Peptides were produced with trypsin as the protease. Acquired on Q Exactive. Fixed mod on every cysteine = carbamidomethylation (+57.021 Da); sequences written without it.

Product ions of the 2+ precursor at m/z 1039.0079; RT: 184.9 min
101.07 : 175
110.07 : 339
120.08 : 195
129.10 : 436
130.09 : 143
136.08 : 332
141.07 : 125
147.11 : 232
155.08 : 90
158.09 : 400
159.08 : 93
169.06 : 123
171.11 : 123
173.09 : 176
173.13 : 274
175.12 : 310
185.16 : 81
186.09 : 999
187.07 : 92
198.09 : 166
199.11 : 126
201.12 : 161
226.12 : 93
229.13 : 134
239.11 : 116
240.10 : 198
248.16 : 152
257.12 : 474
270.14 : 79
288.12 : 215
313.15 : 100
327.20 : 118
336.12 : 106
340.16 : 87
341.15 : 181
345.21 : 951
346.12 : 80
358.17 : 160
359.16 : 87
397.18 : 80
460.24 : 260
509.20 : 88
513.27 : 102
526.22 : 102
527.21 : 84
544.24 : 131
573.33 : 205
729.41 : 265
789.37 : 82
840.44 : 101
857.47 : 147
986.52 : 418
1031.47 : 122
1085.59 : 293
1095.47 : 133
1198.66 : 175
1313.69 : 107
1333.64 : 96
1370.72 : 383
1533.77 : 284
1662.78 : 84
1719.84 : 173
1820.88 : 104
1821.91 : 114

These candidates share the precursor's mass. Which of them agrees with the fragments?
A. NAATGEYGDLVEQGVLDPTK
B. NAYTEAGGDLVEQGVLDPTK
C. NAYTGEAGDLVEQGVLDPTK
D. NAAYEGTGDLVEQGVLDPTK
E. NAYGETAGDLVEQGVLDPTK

NAATGEYGDLVEQGVLDPTK, listed as A. Matched b and y ions stand at 19 for A, 13 for B, 13 for C, 15 for D and 13 for E.

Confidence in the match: 99%
Fragment assignments: 186.09 is b2; 345.21 is y3; 257.12 is b3; 129.10 is y1-H2O; 986.52 is y9; 158.09 is a2; 1370.72 is y13; 136.08 is Imm-Y; 1085.59 is y10; 1533.77 is y14; 729.41 is y7; 460.24 is y4; 147.11 is y1; 288.12 is internal-TGE; 573.33 is y5; 240.10 is b3-NH3; 341.15 is b4-NH3; 173.09 is internal-AT; 1198.66 is y11; 101.07 is Imm-Q; 1719.84 is y16; 358.17 is b4; 248.16 is y2; 857.47 is y8; 130.09 is y1-NH3; 229.13 is a3; 544.24 is b6; 199.11 is internal-PT; 141.07 is internal-TG-H2O; 171.11 is internal-PT-CO; 169.06 is b2-NH3; 327.20 is y3-H2O; 239.11 is b3-H2O; 1313.69 is y12; 336.12 is internal-YGD; 1820.88 is y17; 526.22 is b6-H2O; 840.44 is y8-NH3; 159.08 is internal-TG; 187.07 is internal-GE; 155.08 is internal-AT-H2O; 340.16 is b4-H2O; 359.16 is internal-ATGE; 527.21 is b6-NH3; 397.18 is b5-H2O